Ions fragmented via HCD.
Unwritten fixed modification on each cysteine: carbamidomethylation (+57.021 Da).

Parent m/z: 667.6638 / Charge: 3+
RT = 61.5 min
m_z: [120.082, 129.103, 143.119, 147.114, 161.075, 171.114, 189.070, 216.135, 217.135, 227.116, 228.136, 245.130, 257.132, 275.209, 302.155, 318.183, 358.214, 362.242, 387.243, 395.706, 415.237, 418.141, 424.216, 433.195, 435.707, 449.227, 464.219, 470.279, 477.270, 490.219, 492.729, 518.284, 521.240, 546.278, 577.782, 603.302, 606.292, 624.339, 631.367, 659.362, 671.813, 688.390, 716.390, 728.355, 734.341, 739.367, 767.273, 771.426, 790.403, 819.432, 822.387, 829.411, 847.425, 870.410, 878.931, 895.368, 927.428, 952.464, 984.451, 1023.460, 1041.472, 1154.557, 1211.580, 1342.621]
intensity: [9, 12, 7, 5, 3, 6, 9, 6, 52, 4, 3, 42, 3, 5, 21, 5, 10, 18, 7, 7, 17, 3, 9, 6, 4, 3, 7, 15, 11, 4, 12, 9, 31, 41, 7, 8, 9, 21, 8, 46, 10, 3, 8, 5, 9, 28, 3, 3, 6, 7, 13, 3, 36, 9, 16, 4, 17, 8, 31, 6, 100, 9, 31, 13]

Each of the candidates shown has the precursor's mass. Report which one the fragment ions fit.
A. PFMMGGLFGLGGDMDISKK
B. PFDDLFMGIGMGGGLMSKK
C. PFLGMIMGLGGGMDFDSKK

C. Matches (b and y ions) = 7 for A, 6 for B and 31 for C.

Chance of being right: 99%
Ions assigned: imm F 120.082, y1-H2O 129.103, internal-LG-CO 143.119, y1 147.114, internal-GM-CO 161.075, internal-LG 171.114, internal-GM 189.070, internal-SK 216.135, a2 217.135, internal-GLG 228.136, b2 245.130, y2 275.209, internal-LGM 302.155, internal-FLG 318.183, b3 358.214, y3 362.242, a4 387.243, b4 415.237, internal-GMIM 433.195, y7^2 435.707, internal-FLGM 449.227, y8^2 464.219, y4 477.270, y9^2 492.729, a5 518.284, y10^2 521.240, b5 546.278, y11^2 577.782, y12^2 606.292, y5 624.339, a6 631.367, b6 659.362, y13^2 671.813, y14^2 728.355, y6 739.367, b7 790.403, a8 819.432, y16^2 822.387, b8-H2O 829.411, b8 847.425, y7 870.410, y17^2 878.931, y8 927.428, y18^2 952.464, y9 984.451, y10-H2O 1023.460, y10 1041.472, y11 1154.557, y12 1211.580, y13 1342.621